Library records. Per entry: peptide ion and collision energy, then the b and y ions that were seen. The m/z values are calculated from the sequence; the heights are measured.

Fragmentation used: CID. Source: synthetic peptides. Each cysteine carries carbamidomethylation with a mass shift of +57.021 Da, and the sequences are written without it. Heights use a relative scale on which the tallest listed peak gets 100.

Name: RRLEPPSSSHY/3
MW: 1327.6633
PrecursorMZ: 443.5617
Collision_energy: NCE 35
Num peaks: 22
157.108 4 b2^2
182.081 16 y1
213.650 6 b3^2
278.172 90 b4^2
313.210 3 b2
319.140 12 y2
326.698 2 b5^2
339.148 2 y6^2
375.224 2 b6^2
387.674 12 y7^2
406.172 2 y3
418.741 3 b7^2
426.294 32 b3
462.257 15 b8^2
493.204 3 y4
505.773 100 b9^2
555.336 10 b4
574.302 48 b10^2
580.236 3 y5
586.788 1 y10^2
677.289 4 y6
774.342 30 y7

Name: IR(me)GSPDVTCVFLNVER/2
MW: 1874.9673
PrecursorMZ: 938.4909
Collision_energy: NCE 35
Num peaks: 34
284.208 1 b2
304.162 1 y2
403.230 1 y3
428.262 2 b4
500.748 4 b9^2
517.273 4 y4
525.314 1 b5
623.816 3 b11^2
630.357 5 y5
640.341 68 b6
680.358 2 b12^2
724.864 3 y12^2
739.410 5 b7
777.425 8 y6
786.914 3 b14^2
796.891 2 y14^2
840.457 3 b8
851.435 1 b15^2
876.494 5 y7
881.949 2 y15^2
1000.488 3 b9
1036.524 8 y8
1099.556 8 b10
1137.572 18 y9
1236.641 100 y10
1246.625 8 b11
1351.667 4 y11
1359.709 8 b12
1448.720 15 y12
1473.752 4 b13
1535.752 5 y13
1572.820 2 b14
1592.774 20 y14
1701.863 19 b15

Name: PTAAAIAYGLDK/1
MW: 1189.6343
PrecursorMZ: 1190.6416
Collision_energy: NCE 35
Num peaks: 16
375.224 2 y3
412.219 17 b5
432.245 11 y4
525.303 31 b6
595.309 57 y5
596.340 32 b7
666.346 100 y6
759.404 38 b8
779.430 36 y7
816.425 38 b9
850.467 31 y8
921.504 18 y9
929.509 31 b10
992.541 27 y10
1044.536 84 b11
1093.589 10 y11

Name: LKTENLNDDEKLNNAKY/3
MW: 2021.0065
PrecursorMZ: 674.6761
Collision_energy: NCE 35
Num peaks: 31
242.186 4 b2
310.176 3 y2
343.234 2 b3
381.213 1 y3
425.743 1 y7^2
472.277 2 b4
490.264 13 y8^2
495.256 2 y4
547.777 8 y9^2
586.320 6 b5
605.291 2 y10^2
609.299 6 y5
650.823 2 b11^2
662.312 7 y11^2
699.404 3 b6
707.365 2 b12^2
718.854 2 y12^2
722.383 5 y6
764.386 3 b13^2
775.876 10 y13^2
813.446 3 b7
821.408 6 b14^2
840.397 11 y14^2
856.926 28 b15^2
890.921 100 y15^2
920.974 15 b16^2
928.473 3 b8
954.969 2 y16^2
979.521 2 y8
1043.500 8 b9
1172.543 3 b10

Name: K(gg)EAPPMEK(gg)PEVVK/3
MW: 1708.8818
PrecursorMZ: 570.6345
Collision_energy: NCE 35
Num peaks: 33
173.128 2 y3^2
246.181 18 y2
270.642 14 b4^2
286.176 5 y5^2
319.169 38 b5^2
345.250 30 y3
372.188 42 b2
384.689 5 b6^2
407.245 55 y6^2
443.225 87 b3
449.210 13 b7^2
471.766 45 y7^2
474.292 12 y4
537.287 15 y8^2
540.278 76 b4
570.279 1 b8^2
571.345 1 y5
585.813 21 y9^2
618.806 5 b9^2
634.339 60 y10^2
637.330 15 b5
669.858 51 y11^2
683.327 11 b10^2
732.861 24 b11^2
734.379 20 y12^2
768.371 100 b6
782.395 34 b12^2
813.483 50 y6
897.413 49 b7
942.525 50 y7
1073.566 9 y8
1139.551 3 b8
1170.619 4 y9

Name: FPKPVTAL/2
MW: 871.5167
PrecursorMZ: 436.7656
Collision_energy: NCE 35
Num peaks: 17
132.102 21 y1
203.139 29 y2
235.642 9 b4^2
245.128 9 b2
304.187 9 y3
314.705 3 y6^2
335.700 8 b6^2
363.231 52 y7^2
371.218 100 b7^2
373.223 12 b3
403.255 2 y4
500.308 7 y5
569.345 29 b5
628.403 23 y6
670.392 48 b6
725.456 15 y7
741.429 98 b7

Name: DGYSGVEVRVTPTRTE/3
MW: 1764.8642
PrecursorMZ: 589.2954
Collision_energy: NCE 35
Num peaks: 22
302.158 4 y5^2
336.119 9 b3
352.682 2 y6^2
405.209 3 y3
423.151 6 b4
480.173 4 b5
482.230 5 b9^2
506.257 2 y4
529.801 9 y9^2
531.764 18 b10^2
579.241 4 b6
582.288 6 b11^2
594.323 3 y10^2
603.310 28 y5
643.857 9 y11^2
672.367 23 y12^2
704.357 4 y6
708.284 2 b7
715.884 100 y13^2
797.415 8 y14^2
803.426 2 y7
809.913 1 b15^2

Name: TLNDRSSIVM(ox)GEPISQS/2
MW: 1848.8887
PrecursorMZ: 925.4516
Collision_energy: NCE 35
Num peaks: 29
321.140 6 y3
444.209 3 b4
531.277 84 y5
567.285 1 b10^2
600.310 7 b5
660.320 1 y6
687.342 5 b6
703.851 2 y13^2
708.843 2 b13^2
717.341 10 y7
761.364 2 y14^2
765.385 13 b14^2
774.374 8 b7
808.901 4 b15^2
818.386 10 y15^2
864.377 48 y8
872.930 44 b16^2
887.458 40 b8
963.445 25 y9
986.527 36 b9
1076.529 3 y10
1133.562 24 b10
1163.561 4 y11
1190.583 2 b11
1250.593 3 y12
1319.626 100 b12
1406.694 1 y13
1521.721 2 y14
1529.763 19 b14

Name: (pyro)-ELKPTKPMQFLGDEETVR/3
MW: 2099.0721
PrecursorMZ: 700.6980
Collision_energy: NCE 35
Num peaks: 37
274.187 1 y2
353.218 3 b3
374.677 1 y6^2
375.235 5 y3
388.737 4 b7^2
450.271 2 b4
454.257 2 b8^2
504.278 12 y4
518.286 4 b9^2
533.264 5 y9^2
551.319 6 b5
591.821 5 b10^2
597.293 2 y10^2
633.320 20 y5
648.363 5 b11^2
662.814 2 y11^2
676.873 1 b12^2
679.414 15 b6
711.340 6 y12^2
734.387 7 b13^2
748.347 14 y6
775.388 9 y13^2
776.466 2 b7
798.908 3 b14^2
805.369 95 y7
863.429 3 b15^2
874.438 100 y15^2
907.507 5 b8
913.953 2 b16^2
918.453 31 y8
938.485 2 y16^2
963.487 1 b17^2
1035.566 4 b9
1065.521 18 y9
1182.634 2 b10
1193.580 2 y10
1421.673 6 y12

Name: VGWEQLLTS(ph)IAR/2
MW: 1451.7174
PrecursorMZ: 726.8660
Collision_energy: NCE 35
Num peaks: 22
246.156 4 y2
343.176 5 b3
359.240 6 y3
370.689 1 y6^2
427.231 7 y7^2
472.219 12 b4
526.238 19 y4
555.781 10 y9^2
600.278 8 b5
627.286 22 y5
648.821 21 y10^2
677.332 100 y11^2
713.362 14 b6
740.370 18 y6
826.446 25 b7
853.454 23 y7
927.493 5 b8
981.513 4 y8
1094.492 1 b9
1110.555 6 y9
1207.576 2 b10
1278.613 3 b11

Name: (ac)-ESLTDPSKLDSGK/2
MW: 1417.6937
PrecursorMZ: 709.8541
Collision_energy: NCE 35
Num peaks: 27
204.134 1 y2
259.092 7 b2
291.166 20 y3
372.177 9 b3
406.193 5 y4
416.232 15 y8^2
473.224 10 b4
473.746 4 y9^2
519.277 7 y5
524.269 10 y10^2
580.812 11 y11^2
588.251 4 b5
624.328 66 y12^2
636.801 3 b12^2
647.372 5 y6
685.304 6 b6
734.404 5 y7
831.457 100 y8
900.431 2 b8
946.484 30 y9
1013.515 4 b9
1047.532 33 y10
1128.542 31 b10
1160.616 2 y11
1215.574 2 b11
1247.648 3 y12
1272.595 2 b12

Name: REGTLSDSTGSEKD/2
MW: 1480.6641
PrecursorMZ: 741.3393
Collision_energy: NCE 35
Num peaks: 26
262.140 9 y2
286.151 3 b2
391.182 4 y3
444.220 5 b4
478.214 4 y4
502.736 3 b10^2
519.733 2 y10^2
535.236 9 y5
546.252 2 b11^2
557.304 14 b5
636.284 7 y6
644.336 10 b6
663.289 2 y13^2
674.821 11 b13^2
723.316 71 y7
759.363 84 b7
838.342 4 y8
846.395 17 b8
925.375 7 y9
947.443 25 b9
1004.464 22 b10
1038.459 3 y10
1091.496 27 b11
1196.528 5 y12
1220.539 100 b12
1325.570 1 y13

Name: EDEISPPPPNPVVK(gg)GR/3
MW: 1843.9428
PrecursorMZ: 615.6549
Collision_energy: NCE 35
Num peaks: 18
374.119 4 b3
385.238 4 y6^2
442.259 2 y7^2
474.278 1 y3
487.203 5 b4
490.785 1 y8^2
539.312 8 y9^2
573.347 5 y4
574.235 13 b5
587.838 11 y10^2
636.365 100 y11^2
671.288 3 b6
672.415 1 y5
679.881 62 y12^2
736.423 8 y13^2
769.468 3 y6
800.944 5 y14^2
807.412 1 b14^2